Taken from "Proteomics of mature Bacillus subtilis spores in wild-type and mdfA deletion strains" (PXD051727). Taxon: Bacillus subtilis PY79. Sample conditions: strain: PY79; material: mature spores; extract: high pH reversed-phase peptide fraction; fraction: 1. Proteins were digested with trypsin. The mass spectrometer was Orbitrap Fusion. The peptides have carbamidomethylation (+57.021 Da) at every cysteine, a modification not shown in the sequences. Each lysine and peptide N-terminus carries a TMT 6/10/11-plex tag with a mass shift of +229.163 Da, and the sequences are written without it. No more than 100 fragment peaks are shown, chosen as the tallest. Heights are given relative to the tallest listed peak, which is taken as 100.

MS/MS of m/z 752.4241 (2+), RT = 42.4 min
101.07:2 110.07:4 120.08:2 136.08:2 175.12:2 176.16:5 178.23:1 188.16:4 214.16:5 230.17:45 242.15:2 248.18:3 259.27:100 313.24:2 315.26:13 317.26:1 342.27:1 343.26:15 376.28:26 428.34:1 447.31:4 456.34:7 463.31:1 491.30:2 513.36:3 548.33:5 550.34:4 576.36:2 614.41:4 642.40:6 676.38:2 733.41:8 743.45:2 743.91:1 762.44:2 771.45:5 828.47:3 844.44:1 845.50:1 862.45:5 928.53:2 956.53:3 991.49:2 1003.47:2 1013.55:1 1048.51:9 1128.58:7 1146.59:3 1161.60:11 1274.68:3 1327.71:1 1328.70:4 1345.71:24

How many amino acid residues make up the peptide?
10 residues long.

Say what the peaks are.
101.07 is imm(Q) | 230.17 is whole tag | 315.26 is a1 | 343.26 is b1 | 376.28 is y1 | 428.34 is a2 | 456.34 is b2 | 491.30 is y2 | 513.36 is b3 | 548.33 is y3 | 614.41 is a4 | 642.40 is b4 | 676.38 is y4 | 733.41 is y5 | 743.45 is a5 | 743.91 is p-NH3++ | 771.45 is b5 | 828.47 is b6 | 844.44 is y6-H2O | 862.45 is y6 | 928.53 is a7 | 956.53 is b7 | 991.49 is y7 | 1013.55 is b8 | 1048.51 is y8 | 1128.58 is b9 | 1161.60 is y9

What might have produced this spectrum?
ILGEEGQGDK, 0.99

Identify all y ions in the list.
y1, y2, y3, y4, y5, y6, y7, y8 and y9.

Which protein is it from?
Inositol-1-monophosphatase (suhB, Q45499), residues 66 to 75.

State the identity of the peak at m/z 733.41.
m/z 733.41: y5, the last 5 residues (GQGDK), charge 1+.